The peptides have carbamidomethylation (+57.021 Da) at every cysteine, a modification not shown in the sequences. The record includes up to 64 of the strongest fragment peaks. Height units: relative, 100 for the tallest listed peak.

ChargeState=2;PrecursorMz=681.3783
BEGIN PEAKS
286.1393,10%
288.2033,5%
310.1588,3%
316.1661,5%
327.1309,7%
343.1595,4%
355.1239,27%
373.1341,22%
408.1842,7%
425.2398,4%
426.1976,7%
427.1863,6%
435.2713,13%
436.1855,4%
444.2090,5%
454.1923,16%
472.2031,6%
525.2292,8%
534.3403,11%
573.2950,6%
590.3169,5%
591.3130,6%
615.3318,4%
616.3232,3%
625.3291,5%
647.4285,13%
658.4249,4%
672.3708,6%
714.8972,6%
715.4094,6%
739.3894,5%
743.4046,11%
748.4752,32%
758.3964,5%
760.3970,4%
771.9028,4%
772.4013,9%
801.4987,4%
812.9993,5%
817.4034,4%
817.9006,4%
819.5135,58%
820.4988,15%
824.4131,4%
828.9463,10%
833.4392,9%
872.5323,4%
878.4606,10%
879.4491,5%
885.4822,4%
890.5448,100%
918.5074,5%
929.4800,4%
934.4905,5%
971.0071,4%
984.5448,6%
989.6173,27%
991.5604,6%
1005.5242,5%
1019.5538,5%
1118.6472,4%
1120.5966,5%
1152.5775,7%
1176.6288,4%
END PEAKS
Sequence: EGGEVAATLVFIR [90%]
Formula: C61H100N16O19; Precursor error: +5.1 ppm; Share of listed intensity explained: 60%; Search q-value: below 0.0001; Source protein: Acetyltransferase, GNAT family (MXAN_5851, Q1D035); Location: 61-73; Precursor neutral mass: 1360.742 Da
Fragment matches: 288.2033 [y2 +IR] | 435.2713 [y3 +F] | 534.3403 [y4 +V] | 647.4285 [y5 +L] | 748.4752 [y6 +T] | 819.5135 [y7 +A] | 890.5448 [y8 +A] | 989.6173 [y9 +V] | 1118.6472 [y10 +E] | 373.1341 [b4] | 472.2031 [b5 +V] | 801.4987 [y7-H2O] | 872.5323 [y8-H2O] | 355.1239 [b4-H2O] | 454.1923 [b5-H2O] | 525.2292 [b6-H2O] | 444.2090 [a5] | 672.3708 [prec-H2O^2+] | 286.1393 [internal GEV] | 343.1595 [internal GGEV]

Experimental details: Sample source (organism): Myxococcus xanthus. The sample: material: cells; treatment: biotin 100 µM and cephalexin 35 µg/ml; time: 4 h; medium: 1% CTT liquid medium; extract: streptavidin enrichment of biotinylated proteins, on-bead tryptic digest. The peptides come from proteins digested with trypsin. Acquisition details: instrument Orbitrap Exploris 480, fragmentation HCD.